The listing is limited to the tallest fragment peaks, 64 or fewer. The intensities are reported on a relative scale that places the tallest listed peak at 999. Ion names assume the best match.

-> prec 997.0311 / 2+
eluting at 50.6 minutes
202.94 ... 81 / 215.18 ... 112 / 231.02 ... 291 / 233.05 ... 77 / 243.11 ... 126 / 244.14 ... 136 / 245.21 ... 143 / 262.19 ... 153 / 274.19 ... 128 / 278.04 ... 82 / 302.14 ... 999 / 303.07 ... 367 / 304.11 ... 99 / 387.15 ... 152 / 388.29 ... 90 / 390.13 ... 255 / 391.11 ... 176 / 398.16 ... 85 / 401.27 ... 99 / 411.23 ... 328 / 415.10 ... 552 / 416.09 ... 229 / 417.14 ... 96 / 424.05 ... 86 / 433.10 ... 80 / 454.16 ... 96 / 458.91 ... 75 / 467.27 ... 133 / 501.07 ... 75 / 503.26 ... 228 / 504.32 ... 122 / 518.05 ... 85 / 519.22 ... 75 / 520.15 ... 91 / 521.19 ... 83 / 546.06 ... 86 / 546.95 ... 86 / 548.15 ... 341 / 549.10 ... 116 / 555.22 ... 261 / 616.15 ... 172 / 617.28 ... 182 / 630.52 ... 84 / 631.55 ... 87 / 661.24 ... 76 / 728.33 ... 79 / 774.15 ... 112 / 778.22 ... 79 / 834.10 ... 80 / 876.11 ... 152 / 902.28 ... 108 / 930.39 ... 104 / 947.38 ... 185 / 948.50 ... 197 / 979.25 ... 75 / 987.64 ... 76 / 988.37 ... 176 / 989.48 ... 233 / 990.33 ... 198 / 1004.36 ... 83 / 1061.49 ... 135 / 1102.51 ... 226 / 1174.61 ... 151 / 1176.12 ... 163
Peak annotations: 548.15 (y4); 411.23 (y3); 989.48 (y8); 503.26 (b4-17); 1102.51 (y9); 876.11 (y14^2+); 274.19 (y2); 243.11 (b2); 549.10 (y4 13C); 774.15 (y6); 215.18 (a2); 902.28 (y7); 520.15 (b4); 1004.36 (b8); 778.22 (b6); 728.33 (y12-18^2+); 661.24 (y5)
Leading candidate: EIYNEELISQLIHHVR (very high)
Modified residues: none; Molecular formula: C89H141N25O27; Calculated mass: 1992.0429 Da; Precursor mass error: +2.4 ppm; Cleavages seen: 11 of 15; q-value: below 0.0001; Species: Bacillus subtilis

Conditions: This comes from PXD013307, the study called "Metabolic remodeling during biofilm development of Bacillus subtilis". Sample source (organism): Bacillus subtilis subsp. subtilis NCIB 3610 = ATCC 6051 = DSM 10. Digestion of the proteins employed trypsin. Which fragmentation method? HCD. Low-resolution MS/MS; allow 0.5 m/z on fragment masses.